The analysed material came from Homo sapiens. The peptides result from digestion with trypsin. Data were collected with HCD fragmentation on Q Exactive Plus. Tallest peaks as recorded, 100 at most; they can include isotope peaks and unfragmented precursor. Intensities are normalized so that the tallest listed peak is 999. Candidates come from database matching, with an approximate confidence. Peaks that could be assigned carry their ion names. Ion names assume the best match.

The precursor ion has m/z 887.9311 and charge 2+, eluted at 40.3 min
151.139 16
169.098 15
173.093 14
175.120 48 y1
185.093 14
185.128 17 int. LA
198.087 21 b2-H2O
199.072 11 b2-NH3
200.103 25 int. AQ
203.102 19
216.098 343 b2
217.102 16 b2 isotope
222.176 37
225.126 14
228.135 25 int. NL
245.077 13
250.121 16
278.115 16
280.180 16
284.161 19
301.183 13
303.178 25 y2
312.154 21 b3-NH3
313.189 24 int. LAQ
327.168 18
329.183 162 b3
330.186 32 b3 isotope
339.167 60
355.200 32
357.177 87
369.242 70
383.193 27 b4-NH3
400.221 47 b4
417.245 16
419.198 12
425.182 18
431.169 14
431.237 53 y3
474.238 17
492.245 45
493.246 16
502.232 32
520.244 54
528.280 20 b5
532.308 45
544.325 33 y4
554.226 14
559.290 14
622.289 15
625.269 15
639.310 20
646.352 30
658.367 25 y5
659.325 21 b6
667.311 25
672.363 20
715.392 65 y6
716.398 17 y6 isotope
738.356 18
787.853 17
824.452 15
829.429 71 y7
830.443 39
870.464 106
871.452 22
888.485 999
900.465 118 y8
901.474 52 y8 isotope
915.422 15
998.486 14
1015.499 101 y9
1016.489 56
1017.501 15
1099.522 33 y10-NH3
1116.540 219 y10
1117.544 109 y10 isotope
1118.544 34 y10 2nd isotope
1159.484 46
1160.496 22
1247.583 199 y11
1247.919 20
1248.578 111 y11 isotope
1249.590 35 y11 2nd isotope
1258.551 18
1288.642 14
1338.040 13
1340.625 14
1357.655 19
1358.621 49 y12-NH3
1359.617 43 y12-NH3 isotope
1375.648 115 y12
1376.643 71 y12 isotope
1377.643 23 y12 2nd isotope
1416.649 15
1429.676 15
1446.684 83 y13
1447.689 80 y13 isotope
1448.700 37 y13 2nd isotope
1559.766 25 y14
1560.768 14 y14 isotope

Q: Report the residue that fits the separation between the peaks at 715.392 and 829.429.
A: The separation is 114.037, consistent with asparagine (N) at residue mass 114.043.

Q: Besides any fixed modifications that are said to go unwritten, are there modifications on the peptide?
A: No.

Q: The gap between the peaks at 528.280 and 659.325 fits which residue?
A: The gap comes to 131.045. The residue that fits is methionine (M), residue mass 131.040.

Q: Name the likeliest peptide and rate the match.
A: {"TNLAQMTDANGNIQQR": "99%"}

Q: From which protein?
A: Dual specificity tyrosine-phosphorylation-regulated kinase 2 (DYRK2, Q92630), residues 578 to 593.